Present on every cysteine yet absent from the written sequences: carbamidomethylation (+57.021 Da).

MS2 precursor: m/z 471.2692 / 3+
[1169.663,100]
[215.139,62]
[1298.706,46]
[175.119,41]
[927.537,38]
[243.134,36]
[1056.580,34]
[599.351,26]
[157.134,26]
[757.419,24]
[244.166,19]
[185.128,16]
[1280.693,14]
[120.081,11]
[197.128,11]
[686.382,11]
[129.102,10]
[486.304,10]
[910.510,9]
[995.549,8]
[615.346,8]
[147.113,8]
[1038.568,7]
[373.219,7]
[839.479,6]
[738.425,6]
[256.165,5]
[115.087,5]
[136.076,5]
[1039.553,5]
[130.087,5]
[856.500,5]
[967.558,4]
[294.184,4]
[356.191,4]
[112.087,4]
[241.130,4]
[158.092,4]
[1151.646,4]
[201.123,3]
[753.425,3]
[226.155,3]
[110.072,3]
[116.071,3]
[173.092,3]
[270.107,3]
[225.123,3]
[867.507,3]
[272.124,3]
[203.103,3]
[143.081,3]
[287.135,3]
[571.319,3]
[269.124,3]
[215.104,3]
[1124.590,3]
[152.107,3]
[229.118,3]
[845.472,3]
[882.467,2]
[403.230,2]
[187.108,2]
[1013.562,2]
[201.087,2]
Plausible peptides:
#1 LELEATRPVVER [near certain, 99%]
Modifications: none
Elemental formula: C61H106N18O20
Error: +1.9 ppm
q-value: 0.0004
Neutral mass: 1410.786 Da
Residues whose order the peaks leave open: T6-R7, P8-V9, V10-E11
Fragment annotation:
112.087,imm(R-NH3)
158.092,y1-NH3
173.092,internal AT
175.119,y1
197.128,internal PV
201.087,internal EA
201.123,internal VE-CO
215.139,a2
225.123,b2-H2O
229.118,internal VE
243.134,b2
287.135,y2-NH3
403.230,y3
599.351,y5
738.425,y6-NH3
839.479,y7-NH3
856.500,y7
927.537,y8
1038.568,y9-H2O
1039.553,y9-NH3
1056.580,y9
1151.646,y10-H2O
1169.663,y10
1280.693,y11-H2O
1298.706,y11

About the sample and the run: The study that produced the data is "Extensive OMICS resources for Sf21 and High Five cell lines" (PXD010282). The study covers Spodoptera frugiperda and Trichoplusia ni. Sample conditions: strain: Sf21; material: cells; extract: tryptic peptides, high pH reversed-phase prefractionated; method: MaxQuant Andromeda peak list, HCD FTMS. Protease used: trypsin. Charge deconvolution was applied to those fragments whose charge was readable.